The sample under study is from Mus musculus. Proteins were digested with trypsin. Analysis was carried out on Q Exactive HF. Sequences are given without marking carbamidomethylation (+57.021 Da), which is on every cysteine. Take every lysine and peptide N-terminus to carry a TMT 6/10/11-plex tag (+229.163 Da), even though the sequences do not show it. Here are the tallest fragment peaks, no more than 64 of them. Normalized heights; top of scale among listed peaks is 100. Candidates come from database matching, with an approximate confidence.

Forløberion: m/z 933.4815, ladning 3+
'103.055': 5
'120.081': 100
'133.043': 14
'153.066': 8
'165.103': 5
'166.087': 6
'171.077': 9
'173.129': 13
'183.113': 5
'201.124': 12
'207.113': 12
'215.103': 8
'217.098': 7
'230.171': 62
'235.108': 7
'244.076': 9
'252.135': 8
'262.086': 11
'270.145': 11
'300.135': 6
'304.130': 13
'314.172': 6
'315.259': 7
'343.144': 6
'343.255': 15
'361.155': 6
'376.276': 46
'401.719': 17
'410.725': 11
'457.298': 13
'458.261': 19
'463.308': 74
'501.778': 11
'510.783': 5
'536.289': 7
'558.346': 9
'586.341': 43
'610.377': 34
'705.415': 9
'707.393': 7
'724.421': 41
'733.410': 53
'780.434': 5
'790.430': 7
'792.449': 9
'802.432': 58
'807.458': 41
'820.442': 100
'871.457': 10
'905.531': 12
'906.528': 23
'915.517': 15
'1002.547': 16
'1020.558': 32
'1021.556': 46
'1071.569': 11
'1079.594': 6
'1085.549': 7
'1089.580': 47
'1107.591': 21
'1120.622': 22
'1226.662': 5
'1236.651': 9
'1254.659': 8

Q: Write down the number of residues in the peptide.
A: It contains 20 residues.

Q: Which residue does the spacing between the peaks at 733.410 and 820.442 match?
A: Peak-to-peak difference 87.032; matches serine (S), residue mass 87.032.

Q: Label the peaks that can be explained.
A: 376.28: y1+, 463.31: y2+, 610.38: y3+, 724.42: y4+, 871.46: y5+, 1085.55: y7+, 343.26: b1+, 457.30: b2+, 586.34: b3+, 733.41: b4+, 820.44: b5+, 1020.56: b7+, 1107.59: b8+, 1254.66: b9+, 707.39: y4-NH3+, 807.46: y5-CH4SO+, 906.53: y6-CH4SO+, 1021.56: y7-CH4SO+, 1120.62: y8-CH4SO+, 802.43: b5-H2O+, 915.52: b6-H2O+, 1002.55: b7-H2O+, 1089.58: b8-H2O+, 1236.65: b9-H2O+, 315.26: a1+, 558.35: a3+, 705.42: a4+, 792.45: a5+, 1079.59: a8+, 1226.66: a9+, 173.13: internal SI-CO, 183.11: internal SI-H2O, 201.12: internal SI, 207.11: internal FS-CO, 215.10: internal VD, 217.10: internal FS-H2O, 235.11: internal FS, 244.08: internal CT-H2O, 262.09: internal CT, 314.17: internal VVD, 343.14: internal CTV-H2O, 361.16: internal CTV, 120.08: imm(F), 133.04: imm(C(cam)), 230.17: cleaved tag

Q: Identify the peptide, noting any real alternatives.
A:
- INEFSISSFCTVVDVM[Oxidation]NFSK	99%

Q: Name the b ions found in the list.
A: b1, b2, b3, b4, b5, b7, b8 and b9.

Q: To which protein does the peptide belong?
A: Fibromodulin (Fmod, P50608), residues 325 to 344.

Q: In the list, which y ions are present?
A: y1, y2, y3, y4, y5 and y7.

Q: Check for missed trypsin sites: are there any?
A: None were missed.